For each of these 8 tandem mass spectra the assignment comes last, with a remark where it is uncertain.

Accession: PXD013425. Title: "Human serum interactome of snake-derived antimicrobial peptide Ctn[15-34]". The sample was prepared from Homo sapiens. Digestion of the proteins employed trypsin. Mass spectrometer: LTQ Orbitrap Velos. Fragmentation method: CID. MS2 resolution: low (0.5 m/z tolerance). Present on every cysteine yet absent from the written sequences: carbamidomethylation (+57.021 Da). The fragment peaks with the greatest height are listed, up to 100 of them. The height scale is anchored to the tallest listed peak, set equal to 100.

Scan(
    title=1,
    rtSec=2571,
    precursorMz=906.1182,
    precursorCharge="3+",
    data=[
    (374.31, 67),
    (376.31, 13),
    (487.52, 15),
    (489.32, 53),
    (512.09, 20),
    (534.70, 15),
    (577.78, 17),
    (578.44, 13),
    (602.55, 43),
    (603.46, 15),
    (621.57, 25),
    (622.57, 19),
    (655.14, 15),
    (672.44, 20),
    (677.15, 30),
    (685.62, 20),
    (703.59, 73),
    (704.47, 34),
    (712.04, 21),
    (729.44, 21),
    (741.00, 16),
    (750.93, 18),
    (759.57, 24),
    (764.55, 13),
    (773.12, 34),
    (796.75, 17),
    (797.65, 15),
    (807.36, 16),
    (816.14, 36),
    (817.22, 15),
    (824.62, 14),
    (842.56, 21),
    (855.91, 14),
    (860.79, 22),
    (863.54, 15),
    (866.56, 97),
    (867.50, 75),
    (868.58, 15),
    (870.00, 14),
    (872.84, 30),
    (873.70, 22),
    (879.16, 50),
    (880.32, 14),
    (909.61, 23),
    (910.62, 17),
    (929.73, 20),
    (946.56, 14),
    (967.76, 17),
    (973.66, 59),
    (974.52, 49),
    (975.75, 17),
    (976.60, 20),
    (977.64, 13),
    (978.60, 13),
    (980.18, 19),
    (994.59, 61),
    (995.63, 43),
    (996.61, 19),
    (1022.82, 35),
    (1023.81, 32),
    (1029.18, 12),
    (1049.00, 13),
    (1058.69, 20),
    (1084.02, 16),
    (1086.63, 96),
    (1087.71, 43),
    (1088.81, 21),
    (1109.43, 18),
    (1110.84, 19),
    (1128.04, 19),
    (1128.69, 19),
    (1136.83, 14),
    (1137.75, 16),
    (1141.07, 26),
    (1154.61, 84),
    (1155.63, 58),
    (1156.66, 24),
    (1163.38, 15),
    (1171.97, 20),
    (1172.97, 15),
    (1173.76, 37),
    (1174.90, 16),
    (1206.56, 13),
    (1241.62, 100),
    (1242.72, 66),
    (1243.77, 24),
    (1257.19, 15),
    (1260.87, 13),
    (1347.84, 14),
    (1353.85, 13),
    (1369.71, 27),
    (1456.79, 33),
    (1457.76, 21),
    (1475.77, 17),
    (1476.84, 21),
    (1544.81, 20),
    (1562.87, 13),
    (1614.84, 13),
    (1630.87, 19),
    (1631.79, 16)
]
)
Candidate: GM(ox)TRPLSTLISSSQSCQYTLDAKR (prob. 99%)
Matched intensity: 52%
Protein match: Apolipoprotein B-100 (APOB, P04114)
Observed mass: 2715.333 Da
Order not shown by the fragments: G1-R4, P5-L6, T8-L9, A22-R24
Peak labels: y3 374.31, b9++ 487.52, y4 489.32, y5 602.55, y5 iso1 603.46, b6 672.44, y6 703.59, y6 iso1 704.47, b7 759.57, y14++ 816.14, y7 866.56, y15++ 872.84, b9 973.66, y8-H2O 976.60, y8-H2O iso1 977.64, y8 994.59, y8 iso1 995.63, b10 1086.63, b10 iso1 1087.71, y20++ 1128.04, y9 1154.61, y9 iso1 1155.63, b11 1173.76, b11 iso1 1174.90, y10 1241.62, y10 iso1 1242.72, b12 1260.87, b13 1347.84, y11 1369.71, y12 1456.79, y12 iso1 1457.76, b14 1475.77, b15-H2O 1544.81, b15 1562.87, y14 1630.87, y14 iso1 1631.79

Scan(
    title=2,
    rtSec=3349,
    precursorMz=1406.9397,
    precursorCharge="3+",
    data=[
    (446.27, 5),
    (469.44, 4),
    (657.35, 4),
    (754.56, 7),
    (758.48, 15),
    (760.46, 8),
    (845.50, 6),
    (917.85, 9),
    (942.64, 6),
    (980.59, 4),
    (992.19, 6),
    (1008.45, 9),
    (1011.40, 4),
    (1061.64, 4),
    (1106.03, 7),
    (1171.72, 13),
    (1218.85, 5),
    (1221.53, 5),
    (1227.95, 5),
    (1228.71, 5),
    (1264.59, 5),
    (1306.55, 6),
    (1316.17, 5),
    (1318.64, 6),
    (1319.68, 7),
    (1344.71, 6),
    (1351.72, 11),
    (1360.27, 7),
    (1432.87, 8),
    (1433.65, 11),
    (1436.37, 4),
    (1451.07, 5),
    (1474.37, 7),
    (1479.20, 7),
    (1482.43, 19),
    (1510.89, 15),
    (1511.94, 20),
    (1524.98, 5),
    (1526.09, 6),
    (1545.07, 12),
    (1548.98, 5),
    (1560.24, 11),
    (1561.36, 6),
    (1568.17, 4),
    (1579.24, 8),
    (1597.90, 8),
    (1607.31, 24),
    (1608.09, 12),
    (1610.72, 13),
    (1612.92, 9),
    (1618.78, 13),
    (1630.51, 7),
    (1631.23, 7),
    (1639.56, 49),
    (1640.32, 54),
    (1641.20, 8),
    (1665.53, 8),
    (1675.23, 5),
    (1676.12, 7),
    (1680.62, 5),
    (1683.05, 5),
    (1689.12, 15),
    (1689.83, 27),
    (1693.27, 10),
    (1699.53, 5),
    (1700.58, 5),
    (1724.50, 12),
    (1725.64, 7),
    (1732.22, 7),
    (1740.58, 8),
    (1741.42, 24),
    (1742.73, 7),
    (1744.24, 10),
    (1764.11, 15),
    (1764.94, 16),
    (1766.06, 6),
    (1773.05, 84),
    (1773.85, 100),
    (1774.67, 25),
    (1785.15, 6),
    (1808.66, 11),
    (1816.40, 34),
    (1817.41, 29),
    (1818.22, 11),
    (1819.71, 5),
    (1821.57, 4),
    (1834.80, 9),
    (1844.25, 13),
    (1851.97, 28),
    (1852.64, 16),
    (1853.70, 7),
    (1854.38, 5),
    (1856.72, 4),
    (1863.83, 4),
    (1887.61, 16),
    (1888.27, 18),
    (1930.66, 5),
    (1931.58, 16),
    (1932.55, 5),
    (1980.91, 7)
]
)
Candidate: GISTSAASPAVGTVGM(ox)DMDEDDDFSKWNFYYSPQSSPDK (prob. 55%); alternatively GISTSAASPAVGTVGMDM(ox)DEDDDFSKWNFYYSPQSSPDK (prob. 40%)
The site of the modification is ambiguous.
Protein match: Apolipoprotein B-100 (APOB, P04114)
Observed mass: 4217.797 Da
Peak labels (first sequence): b8-H2O 657.35, b9-H2O 754.56, y7 758.48, y8 845.50, y15++ 917.85, b11 942.64, y9 1008.45, y10 1171.72, y11 1318.64, y12 1432.87, y24++ 1482.43, y25++ 1510.89, b29++ 1524.98, y26++ 1560.24, y27++ 1610.72, y13 1618.78, y28++ 1639.56, y29++ 1689.12, y30++ 1724.50, y31++ 1773.05, y32++ 1816.40, b34-H2O++ 1834.80, b34++ 1844.25, y33++ 1851.97, y34++ or b35++ 1887.61, y16 1980.91

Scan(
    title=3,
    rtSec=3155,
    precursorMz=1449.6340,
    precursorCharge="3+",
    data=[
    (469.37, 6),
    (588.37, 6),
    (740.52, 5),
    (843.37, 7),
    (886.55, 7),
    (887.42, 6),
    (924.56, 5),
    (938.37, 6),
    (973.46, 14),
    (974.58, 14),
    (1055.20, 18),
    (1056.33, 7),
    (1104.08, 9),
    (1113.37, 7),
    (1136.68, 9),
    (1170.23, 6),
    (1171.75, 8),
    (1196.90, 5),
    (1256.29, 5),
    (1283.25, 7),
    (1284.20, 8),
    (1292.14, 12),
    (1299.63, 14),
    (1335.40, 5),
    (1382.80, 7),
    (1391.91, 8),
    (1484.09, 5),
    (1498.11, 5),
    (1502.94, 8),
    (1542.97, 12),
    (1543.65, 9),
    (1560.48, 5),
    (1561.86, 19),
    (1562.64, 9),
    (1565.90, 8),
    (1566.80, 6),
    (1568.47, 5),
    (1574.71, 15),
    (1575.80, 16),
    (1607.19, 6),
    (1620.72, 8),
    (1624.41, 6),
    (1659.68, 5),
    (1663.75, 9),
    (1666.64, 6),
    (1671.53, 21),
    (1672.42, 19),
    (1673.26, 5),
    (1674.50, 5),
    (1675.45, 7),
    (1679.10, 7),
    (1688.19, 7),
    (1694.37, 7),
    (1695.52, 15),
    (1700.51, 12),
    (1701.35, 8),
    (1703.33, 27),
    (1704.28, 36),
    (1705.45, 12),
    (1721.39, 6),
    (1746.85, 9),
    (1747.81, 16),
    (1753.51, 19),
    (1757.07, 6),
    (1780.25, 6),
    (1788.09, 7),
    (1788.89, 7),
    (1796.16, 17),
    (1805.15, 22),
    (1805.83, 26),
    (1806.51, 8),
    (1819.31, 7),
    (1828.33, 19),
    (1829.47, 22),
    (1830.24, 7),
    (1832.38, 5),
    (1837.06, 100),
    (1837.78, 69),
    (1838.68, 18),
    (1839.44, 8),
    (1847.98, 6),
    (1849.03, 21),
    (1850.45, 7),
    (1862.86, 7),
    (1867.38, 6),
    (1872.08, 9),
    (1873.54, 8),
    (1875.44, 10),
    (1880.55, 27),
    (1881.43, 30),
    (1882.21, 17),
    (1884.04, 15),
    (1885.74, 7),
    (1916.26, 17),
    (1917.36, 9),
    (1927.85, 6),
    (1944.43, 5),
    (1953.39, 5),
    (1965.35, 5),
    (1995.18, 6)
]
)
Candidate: GISTSAASPAVGTVGM(ox)DMDEDDDFSKWNFYYSPQSSPDKK (prob. 55%); alternatively GISTSAASPAVGTVGMDM(ox)DEDDDFSKWNFYYSPQSSPDKK (prob. 45%)
The site of the modification is ambiguous.
Protein match: Apolipoprotein B-100 (APOB, P04114)
Observed mass: 4345.880 Da
Peak labels (first sequence): y4-H2O 469.37, b7 588.37, b10 843.37, y8 886.55, b11-H2O 924.56, y9 973.46, y17++ 1055.20, y10 1136.68, y19++ 1170.23, y21++ or b26-H2O++ 1292.14, y11 1299.63, y13-NH3 1543.65, y26++ 1574.71, y27++ 1624.41, y29++ 1703.33, y14 1746.85, y32++ 1837.06, y33++ 1880.55, y34++ 1916.26

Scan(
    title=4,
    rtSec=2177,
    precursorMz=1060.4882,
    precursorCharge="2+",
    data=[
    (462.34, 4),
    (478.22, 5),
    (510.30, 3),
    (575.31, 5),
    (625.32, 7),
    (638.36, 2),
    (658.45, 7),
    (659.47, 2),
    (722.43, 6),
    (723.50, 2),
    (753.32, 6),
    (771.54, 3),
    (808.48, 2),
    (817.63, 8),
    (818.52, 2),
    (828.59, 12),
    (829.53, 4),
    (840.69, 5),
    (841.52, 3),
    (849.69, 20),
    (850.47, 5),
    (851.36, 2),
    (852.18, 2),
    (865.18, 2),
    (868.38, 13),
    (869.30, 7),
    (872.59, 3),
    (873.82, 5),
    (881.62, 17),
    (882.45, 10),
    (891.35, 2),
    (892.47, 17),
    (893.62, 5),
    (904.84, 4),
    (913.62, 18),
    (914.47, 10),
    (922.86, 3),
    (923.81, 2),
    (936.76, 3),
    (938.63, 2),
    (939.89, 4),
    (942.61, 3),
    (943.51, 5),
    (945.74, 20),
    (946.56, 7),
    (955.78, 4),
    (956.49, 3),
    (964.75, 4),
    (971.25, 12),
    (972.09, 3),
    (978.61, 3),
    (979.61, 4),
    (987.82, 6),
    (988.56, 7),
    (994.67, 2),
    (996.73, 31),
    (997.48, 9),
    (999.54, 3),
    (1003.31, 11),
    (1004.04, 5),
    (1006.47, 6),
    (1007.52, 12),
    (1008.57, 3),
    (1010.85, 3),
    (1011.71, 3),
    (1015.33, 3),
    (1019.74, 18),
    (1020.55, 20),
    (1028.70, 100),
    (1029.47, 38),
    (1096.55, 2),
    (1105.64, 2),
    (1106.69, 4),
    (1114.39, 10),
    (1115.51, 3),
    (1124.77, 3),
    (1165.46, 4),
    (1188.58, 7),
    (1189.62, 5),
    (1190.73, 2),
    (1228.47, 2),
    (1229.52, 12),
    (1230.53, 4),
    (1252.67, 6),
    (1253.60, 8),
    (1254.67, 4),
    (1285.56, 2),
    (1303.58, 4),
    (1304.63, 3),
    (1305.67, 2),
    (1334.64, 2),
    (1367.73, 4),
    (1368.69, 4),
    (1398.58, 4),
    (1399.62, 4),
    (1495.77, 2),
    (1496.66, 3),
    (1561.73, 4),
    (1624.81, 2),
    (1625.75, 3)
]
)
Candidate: DDKHEQDM(ox)VNGIM(ox)LSVEK (prob. 99%)
Matched intensity: 26%
Protein match: Apolipoprotein B-100 (APOB, P04114)
Observed mass: 2118.962 Da
Order not shown by the fragments: S15-K18
Peak labels: y4 462.34, b4-H2O 478.22, y5 575.31, b5 625.32, y6 722.43, y6 iso1 723.50, b6 753.32, b7 868.38, b7 iso1 869.30, y15++ 881.62, y8 892.47, y8 iso1 893.62, y16++ 945.74, y9-H2O 988.56, y17++ 1003.31, y9 1006.47, b8 1015.33, b9-H2O 1096.55, y10 1105.64, b9 1114.39, b9 iso1 1115.51, b10 1228.47, y11 1252.67, b11 1285.56, y12 1367.73, b12 1398.58, b12 iso1 1399.62, y13 1495.77, y13 iso1 1496.66, y14 1624.81

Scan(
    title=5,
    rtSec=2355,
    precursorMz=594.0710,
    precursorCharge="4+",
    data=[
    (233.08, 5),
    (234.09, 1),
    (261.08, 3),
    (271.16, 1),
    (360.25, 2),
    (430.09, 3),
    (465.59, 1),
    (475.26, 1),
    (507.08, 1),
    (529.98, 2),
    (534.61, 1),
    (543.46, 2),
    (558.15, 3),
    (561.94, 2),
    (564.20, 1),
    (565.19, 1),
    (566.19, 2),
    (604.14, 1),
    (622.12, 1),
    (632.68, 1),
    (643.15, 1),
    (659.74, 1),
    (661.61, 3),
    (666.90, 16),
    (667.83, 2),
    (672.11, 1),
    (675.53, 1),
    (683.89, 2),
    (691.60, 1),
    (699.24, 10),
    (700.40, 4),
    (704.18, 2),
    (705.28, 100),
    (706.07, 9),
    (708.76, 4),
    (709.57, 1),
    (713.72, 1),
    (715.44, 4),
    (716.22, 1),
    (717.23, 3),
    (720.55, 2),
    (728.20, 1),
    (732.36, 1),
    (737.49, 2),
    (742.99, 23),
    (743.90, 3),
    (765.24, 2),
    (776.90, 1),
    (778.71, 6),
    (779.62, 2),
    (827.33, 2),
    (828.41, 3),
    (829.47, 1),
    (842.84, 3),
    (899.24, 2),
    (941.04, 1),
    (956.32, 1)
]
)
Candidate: FLDSNIKFSHVEKLGNNPVSK (prob. 99%)
Matched intensity: 69%
Protein match: Apolipoprotein B-100 (APOB, P04114)
Observed mass: 2372.255 Da
Order not shown by the fragments: F1-L2, S4-N5, I6-K7, F8-S9, H10-K13, G15-N17, P18-K21
Peak labels: a2 233.08, b2 261.08, y4 430.09, y12++ 661.61, y18+++ 666.90, y19-H2O+++ 699.24, y13++ or y19+++ 705.28, y7 715.44, y20+++ or b20+++ 742.99, y14++ 778.71, y8 828.41, y8 iso1 829.47, y16++ 899.24

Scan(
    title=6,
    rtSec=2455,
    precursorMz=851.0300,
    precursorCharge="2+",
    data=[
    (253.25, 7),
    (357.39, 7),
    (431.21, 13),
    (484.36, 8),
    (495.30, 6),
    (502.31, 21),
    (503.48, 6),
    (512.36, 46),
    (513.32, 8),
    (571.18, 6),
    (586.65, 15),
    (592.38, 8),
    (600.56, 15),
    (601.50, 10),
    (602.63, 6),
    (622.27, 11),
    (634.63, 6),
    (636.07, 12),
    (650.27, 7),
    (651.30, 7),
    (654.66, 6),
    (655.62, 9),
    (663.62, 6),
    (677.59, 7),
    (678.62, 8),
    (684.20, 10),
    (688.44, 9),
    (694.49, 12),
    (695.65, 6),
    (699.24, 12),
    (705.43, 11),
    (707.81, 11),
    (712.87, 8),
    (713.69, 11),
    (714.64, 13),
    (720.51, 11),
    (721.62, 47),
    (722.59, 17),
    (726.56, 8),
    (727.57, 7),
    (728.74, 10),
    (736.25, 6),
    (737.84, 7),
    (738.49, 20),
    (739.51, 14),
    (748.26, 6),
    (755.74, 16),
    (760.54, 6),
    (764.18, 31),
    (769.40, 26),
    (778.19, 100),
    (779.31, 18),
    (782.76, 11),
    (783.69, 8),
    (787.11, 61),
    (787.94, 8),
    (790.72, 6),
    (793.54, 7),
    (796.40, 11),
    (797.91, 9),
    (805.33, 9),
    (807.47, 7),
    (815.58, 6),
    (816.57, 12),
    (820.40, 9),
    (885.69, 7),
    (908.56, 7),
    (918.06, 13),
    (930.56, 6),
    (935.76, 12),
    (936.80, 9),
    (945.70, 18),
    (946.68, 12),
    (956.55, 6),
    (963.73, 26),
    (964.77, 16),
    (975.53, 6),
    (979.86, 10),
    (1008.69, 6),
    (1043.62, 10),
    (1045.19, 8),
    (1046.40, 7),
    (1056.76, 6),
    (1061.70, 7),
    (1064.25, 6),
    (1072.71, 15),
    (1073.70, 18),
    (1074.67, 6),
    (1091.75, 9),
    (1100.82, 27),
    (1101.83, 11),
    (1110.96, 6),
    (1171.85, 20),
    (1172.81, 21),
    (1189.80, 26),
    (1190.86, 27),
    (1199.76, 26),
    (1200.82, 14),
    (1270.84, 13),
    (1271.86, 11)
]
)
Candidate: LRLEPLKLHVAGNLK (prob. 99%)
Matched intensity: 41%
Protein match: Apolipoprotein B-100 (APOB, P04114)
Observed mass: 1700.045 Da
Order not shown by the fragments: L1-E4, P5-L8, G12-N13
Peak labels: b2-NH3 253.25, y4 431.21, a4 or y5-H2O 484.36, b4-NH3 495.30, y5 502.31, y5 iso1 503.48, b4 512.36, b4 iso1 513.32, b5-NH3 592.38, a6 694.49, b6-NH3 705.43, b13++ 721.62, y7 738.49, b14++ 778.19, b8-H2O 945.70, b8 963.73, b8 iso1 964.77, a9 1072.71, b9 1100.82, b9 iso1 1101.83, y11-NH3 1172.81, y11 1189.80, b10 1199.76, b10 iso1 1200.82, b11 1270.84, b11 iso1 1271.86

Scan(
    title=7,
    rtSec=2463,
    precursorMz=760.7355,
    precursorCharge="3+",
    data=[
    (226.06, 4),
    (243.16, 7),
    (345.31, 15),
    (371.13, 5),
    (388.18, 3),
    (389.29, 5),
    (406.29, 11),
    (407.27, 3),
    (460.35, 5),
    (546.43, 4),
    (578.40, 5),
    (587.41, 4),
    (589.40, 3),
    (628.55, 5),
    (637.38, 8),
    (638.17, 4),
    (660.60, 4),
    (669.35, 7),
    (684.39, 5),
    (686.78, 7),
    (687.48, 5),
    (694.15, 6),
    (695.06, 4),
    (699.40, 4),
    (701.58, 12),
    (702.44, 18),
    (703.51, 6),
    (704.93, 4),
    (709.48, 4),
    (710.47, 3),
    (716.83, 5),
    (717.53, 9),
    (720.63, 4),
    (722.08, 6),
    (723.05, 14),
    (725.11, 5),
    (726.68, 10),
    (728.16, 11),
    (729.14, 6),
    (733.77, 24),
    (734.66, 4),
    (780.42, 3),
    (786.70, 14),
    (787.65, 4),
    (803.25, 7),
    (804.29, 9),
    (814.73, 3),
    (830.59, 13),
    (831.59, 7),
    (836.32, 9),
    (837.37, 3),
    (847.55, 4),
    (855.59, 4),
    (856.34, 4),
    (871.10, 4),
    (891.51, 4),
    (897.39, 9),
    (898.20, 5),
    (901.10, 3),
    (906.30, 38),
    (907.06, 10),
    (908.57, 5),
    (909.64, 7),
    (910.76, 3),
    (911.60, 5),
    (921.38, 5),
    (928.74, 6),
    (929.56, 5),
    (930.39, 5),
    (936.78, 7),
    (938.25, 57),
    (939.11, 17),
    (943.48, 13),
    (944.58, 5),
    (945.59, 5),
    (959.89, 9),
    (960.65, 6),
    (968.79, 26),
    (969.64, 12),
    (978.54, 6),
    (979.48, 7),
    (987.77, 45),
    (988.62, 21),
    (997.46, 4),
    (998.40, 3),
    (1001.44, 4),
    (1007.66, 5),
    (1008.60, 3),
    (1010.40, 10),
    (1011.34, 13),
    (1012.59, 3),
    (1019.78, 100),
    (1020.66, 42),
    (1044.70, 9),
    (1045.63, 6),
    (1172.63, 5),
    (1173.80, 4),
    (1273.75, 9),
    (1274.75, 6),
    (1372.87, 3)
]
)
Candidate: NKYGM(ox)VAQVTQTLKLEDTPK (prob. 99%)
Matched intensity: 45%
Protein match: Apolipoprotein B-100 (APOB, P04114)
Observed mass: 2279.185 Da
Order not shown by the fragments: T18-K20
Peak labels: b2 243.16, y3 345.31, b3-NH3 389.29, b3 406.29, b3 iso1 407.27, y4 460.35, y5 589.40, y11++ 637.38, b12++ 669.35, y6-H2O 684.39, y6 702.44, y6 iso1 703.51, b6 709.48, y19+++ 723.05, b7 780.42, y14++ 786.70, y7 830.59, y7 iso1 831.59, y15++ 836.32, b8-NH3 891.51, b8 908.57, y16++ 909.64, y17++ 938.25, y8 943.48, y8 iso1 944.58, b17++ 968.79, b9 1007.66, b9 iso1 1008.60, y18++ 1019.78, y9 1044.70, y9 iso1 1045.63, y10 1172.63, y10 iso1 1173.80, y11 1273.75, y11 iso1 1274.75, y12 1372.87

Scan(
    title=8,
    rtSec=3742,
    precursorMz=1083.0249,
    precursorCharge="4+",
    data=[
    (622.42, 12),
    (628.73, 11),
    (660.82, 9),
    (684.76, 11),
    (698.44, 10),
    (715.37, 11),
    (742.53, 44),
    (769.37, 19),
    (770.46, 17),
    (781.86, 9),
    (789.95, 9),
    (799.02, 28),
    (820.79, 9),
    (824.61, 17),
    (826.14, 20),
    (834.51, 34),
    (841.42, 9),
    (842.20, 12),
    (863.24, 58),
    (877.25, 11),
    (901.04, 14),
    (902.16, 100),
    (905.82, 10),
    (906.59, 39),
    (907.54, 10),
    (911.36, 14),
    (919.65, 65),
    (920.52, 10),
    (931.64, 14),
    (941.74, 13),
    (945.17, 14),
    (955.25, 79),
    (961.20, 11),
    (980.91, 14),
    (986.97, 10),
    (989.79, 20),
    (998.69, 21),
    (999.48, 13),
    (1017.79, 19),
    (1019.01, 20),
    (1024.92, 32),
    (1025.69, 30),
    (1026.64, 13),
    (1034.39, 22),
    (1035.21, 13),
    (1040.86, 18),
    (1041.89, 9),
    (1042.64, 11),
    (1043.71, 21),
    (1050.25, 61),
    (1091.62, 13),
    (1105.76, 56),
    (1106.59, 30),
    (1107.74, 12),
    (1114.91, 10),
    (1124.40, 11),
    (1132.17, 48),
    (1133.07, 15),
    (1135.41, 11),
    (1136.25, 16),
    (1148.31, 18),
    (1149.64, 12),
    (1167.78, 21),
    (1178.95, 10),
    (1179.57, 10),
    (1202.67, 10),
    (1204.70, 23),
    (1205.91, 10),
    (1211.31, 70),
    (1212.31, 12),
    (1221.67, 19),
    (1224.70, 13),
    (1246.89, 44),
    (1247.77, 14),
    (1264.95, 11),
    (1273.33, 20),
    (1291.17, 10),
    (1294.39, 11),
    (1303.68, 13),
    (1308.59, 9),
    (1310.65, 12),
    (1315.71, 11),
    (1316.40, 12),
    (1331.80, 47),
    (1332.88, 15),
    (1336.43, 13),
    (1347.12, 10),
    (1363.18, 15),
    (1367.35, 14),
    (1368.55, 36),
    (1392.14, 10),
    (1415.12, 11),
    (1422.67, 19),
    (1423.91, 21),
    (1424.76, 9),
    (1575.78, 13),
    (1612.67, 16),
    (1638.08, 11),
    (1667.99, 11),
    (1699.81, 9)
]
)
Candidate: VQGVEFSHRLNTDIAGLASAIDM(ox)STNYNSDSLHFSNVFR (prob. 99%)
Matched intensity: 41%
Protein match: Apolipoprotein B-100 (APOB, P04114)
Observed mass: 4328.070 Da
Order not shown by the fragments: V1-T12, I21-D22, M23-T25, N26-Y27, S29-L32, S35-R39
Peak labels: y5 622.42, b13++ 742.53, y6 769.37, b14++ 799.02, b15++ 834.51, b16++ 863.24, y7 906.59, y7 iso1 907.54, b17++ 919.65, b18++ 955.25, b19++ 998.69, b20++ 1034.39, y19++ 1132.17, b22++ 1148.31, y20++ 1167.78, y21++ 1211.31, y10 or b23++ 1221.67, y22++ 1246.89, y11 1308.59, b25++ 1315.71, y24++ 1331.80, y25++ 1367.35, b12 1368.55, y12 1422.67, y26++ 1423.91, b15 1667.99, y14 1699.81